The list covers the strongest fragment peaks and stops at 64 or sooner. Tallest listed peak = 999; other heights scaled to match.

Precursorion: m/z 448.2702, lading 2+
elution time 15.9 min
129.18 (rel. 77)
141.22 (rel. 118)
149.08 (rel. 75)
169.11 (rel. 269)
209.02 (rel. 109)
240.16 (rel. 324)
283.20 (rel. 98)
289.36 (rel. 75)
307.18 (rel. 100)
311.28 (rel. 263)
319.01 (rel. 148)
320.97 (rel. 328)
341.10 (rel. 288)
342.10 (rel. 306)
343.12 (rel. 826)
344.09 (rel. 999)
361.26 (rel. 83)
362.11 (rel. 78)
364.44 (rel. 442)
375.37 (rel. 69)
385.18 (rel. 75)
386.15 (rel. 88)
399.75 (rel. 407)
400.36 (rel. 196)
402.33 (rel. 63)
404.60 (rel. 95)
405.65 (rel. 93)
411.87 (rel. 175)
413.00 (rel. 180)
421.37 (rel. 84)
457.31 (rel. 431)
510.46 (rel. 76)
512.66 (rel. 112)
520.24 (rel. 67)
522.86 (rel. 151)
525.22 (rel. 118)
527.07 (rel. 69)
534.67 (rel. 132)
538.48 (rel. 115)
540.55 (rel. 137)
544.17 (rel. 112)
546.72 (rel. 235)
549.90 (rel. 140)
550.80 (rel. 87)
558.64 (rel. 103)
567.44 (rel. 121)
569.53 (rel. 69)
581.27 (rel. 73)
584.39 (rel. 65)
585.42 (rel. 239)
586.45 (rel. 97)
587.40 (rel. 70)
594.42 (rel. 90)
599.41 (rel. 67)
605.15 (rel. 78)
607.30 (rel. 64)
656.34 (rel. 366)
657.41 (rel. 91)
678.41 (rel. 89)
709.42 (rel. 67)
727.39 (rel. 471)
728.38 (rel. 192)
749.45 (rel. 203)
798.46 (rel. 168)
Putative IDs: {"PAAAKPAAAK": "secure, 99%"}
Monoisotopic mass: 894.5287 Da
Share of listed intensity explained: 39%
Bonds covered: 8 of 9
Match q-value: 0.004
From protein: Polyhydroxyalkanoate granule-associated protein GA2 (PP_5007, Q88D21)
Location: 200-209
Precursor neutral mass: 894.526 Da
Peak annotations: y3 (289.36), y5 (457.31), y6 (585.42), y7 (656.34), y8 (727.39), y8++ (364.44), y9 (798.46), y9++ (399.75), b2 (169.11), b3 (240.16), b4 (311.28), b7 (607.30), b8 (678.41), b9 (749.45), y1-H2O (129.18), y8-H2O (709.42), a4 (283.20), y6 isotope (586.45), y7 isotope (657.41), y8 isotope (728.38)

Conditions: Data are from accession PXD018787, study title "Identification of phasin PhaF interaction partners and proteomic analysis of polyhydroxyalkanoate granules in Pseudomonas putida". Organism: Pseudomonas putida KT2440. Conditions of this sample: strain: KT2440; material: soluble cell lysate, Ni-Sepharose eluate; treatment: His6-PhaF bait pull-down; medium: M63 nitrogen-limited minimal medium with 15 mM sodium octanoate; time: 24 hours; extract: Ni-Sepharose affinity elution. The protein sample was treated with trypsin for digestion. MS/MS on LTQ Orbitrap Velos, fragmentation by CID. Fragment tolerance: 0.5 m/z.